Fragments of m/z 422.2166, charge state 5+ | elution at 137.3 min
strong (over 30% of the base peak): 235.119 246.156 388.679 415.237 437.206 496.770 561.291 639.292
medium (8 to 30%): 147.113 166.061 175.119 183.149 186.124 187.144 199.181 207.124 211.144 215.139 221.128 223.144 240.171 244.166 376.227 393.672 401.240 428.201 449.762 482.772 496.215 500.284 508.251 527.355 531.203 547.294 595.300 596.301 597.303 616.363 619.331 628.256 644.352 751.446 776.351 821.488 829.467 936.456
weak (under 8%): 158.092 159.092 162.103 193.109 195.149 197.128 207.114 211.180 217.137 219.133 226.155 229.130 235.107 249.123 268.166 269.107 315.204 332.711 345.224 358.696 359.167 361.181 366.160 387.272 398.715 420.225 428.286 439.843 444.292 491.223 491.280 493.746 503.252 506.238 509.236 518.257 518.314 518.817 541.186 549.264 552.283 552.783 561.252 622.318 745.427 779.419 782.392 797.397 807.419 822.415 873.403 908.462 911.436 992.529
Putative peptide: GKNYRPLYEIPHMFDAR
Probability correct: 0.99
Molecular formula: C96H143N27O25S
Theoretical neutral mass: 2106.0469 Da
Bonds covered: 13 of 16
Protein match: Staphylococcal nuclease domain-containing protein 1 (Tudor-SN, Q9W0S7)
Residues: 402-418
Species: Drosophila melanogaster
Measured neutral mass: 2106.047 Da
Order not shown by the fragments: G1-K2, N3-R5
What each peak is:
175.119: y1
246.156: y2
361.181: y3
508.251: y4
639.292: y5
776.351: y6
388.679: y6++
873.403: y7
437.206: y7++
493.746: y8++
186.124: b2
619.331: b5
207.114: b5+++
358.696: b6++
829.467: b7
415.237: b7++
992.529: b8
496.770: b8++
561.291: b9++
158.092: y1-NH3
229.130: y2-NH3
491.223: y4-NH3
428.201: y7-H2O++
549.264: y9-H2O++
552.283: b9-H2O++
552.783: b9-NH3++
183.149: int. PL-CO
207.124: int. PH-CO
211.144: int. PL
235.119: int. PH
269.107: int. HM
366.160: int. PHM
503.252: int. PLYE
531.203: int. HMFD
628.256: int. PHMFD

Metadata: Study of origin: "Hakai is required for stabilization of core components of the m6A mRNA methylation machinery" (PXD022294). In terms of species, the sample is from Drosophila melanogaster. S2R+ cells depleted by dsRNA over 6 days, MG132 for 6 h before RIPA lysis; SILAC heavy/light lysates mixed 1:1, in-gel trypsin digestion, C18 StageTips; LC-MS/MS on Q Exactive Plus, MaxQuant quantification. Experimental condition: strain: S2R+; material: cells; genotype: control knockdown (lacZ dsRNA). The enzyme used for digestion was trypsin. Fragmentation: HCD; instrument: Q Exactive Plus.